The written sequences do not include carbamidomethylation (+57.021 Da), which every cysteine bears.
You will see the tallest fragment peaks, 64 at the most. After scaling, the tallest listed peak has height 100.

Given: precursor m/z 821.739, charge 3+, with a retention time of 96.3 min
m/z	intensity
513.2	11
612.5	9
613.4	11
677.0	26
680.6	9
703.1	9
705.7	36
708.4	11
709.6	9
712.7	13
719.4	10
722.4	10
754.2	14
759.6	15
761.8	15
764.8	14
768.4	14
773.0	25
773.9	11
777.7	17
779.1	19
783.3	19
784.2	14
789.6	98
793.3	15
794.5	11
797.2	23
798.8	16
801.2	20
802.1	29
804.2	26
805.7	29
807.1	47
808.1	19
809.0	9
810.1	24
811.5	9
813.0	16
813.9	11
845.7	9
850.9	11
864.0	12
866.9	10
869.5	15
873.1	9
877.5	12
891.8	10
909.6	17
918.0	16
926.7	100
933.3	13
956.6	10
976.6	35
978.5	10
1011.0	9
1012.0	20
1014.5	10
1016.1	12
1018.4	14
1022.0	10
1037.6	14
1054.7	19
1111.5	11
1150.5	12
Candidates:
* AEQLAVNGASLGPSIS[+79.9663]EPDLTSVK	low, 55%
* AEQLAVNGASLGPS[+79.9663]ISEPDLTSVK	very low, 30%
These differ only in where the modification sits.
Protein match: Tyrosine-protein phosphatase non-receptor type 14 (Ptpn14, Q62130)
Position in protein: 796-819
Ion assignments (top candidate):
513.2	11	?
612.5	9	b6
613.4	11	?
677.0	26	y12^2
680.6	9	?
703.1	9	?
705.7	36	y13^2
708.4	11	?
709.6	9	?
712.7	13	?
719.4	10	?
722.4	10	?
754.2	14	?
759.6	15	y7
761.8	15	?
764.8	14	?
768.4	14	?
773.0	25	?
773.9	11	?
777.7	17	?
779.1	19	?
783.3	19	?
784.2	14	?
789.6	98	?
793.3	15	?
794.5	11	?
797.2	23	?
798.8	16	?
801.2	20	?
802.1	29	?
804.2	26	b17-H3PO4^2
805.7	29	y15^2
807.1	47	?
808.1	19	?
809.0	9	?
810.1	24	?
811.5	9	?
813.0	16	?
813.9	11	?
845.7	9	?
850.9	11	?
864.0	12	?
866.9	10	?
869.5	15	y17^2
873.1	9	?
877.5	12	?
891.8	10	?
909.6	17	?
918.0	16	?
926.7	100	y18^2
933.3	13	?
956.6	10	?
976.6	35	?
978.5	10	?
1011.0	9	?
1012.0	20	y20^2
1014.5	10	?
1016.1	12	?
1018.4	14	?
1022.0	10	?
1037.6	14	y9-H2O or b11-NH3
1054.7	19	b11
1111.5	11	?
1150.5	12	?

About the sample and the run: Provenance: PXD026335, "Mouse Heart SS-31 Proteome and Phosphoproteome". Source species: Mus musculus. The sample: material: heart; extract: phosphopeptide enrichment (Fe-IMAC); method: LTQ Orbitrap Velos, CID ion trap MS/MS. Enzyme: trypsin. Fragmentation | CID. The fragment scans are low resolution (about ±0.5 m/z).